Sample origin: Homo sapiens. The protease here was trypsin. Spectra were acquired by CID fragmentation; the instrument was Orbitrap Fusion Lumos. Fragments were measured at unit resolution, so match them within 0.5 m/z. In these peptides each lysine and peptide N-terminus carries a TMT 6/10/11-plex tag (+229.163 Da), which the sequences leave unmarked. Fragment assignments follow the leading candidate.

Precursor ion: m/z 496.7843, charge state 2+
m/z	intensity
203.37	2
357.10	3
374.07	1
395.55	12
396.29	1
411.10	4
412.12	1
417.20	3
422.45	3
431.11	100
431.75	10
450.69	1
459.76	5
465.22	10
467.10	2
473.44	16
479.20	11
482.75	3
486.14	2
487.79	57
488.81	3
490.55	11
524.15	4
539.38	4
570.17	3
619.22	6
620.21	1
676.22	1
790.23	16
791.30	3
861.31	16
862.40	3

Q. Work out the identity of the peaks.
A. [(357.10, "y4-NH3"), (486.14, "y5-NH3"), (487.79, "p-H2O++"), (619.22, "b3"), (620.21, "b3 iso1"), (676.22, "b4"), (790.23, "b5"), (791.30, "b5 iso1"), (861.31, "b6"), (862.40, "b6 iso1")]

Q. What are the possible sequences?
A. LFEGNAL
Confidence in the match: near certain, 98%

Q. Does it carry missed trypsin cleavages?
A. The peptide contains none.

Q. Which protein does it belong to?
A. Small ribosomal subunit protein uS4 (RPS9, P46781), residues 71 to 77.

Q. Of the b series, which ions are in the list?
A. b3, b4, b5 and b6.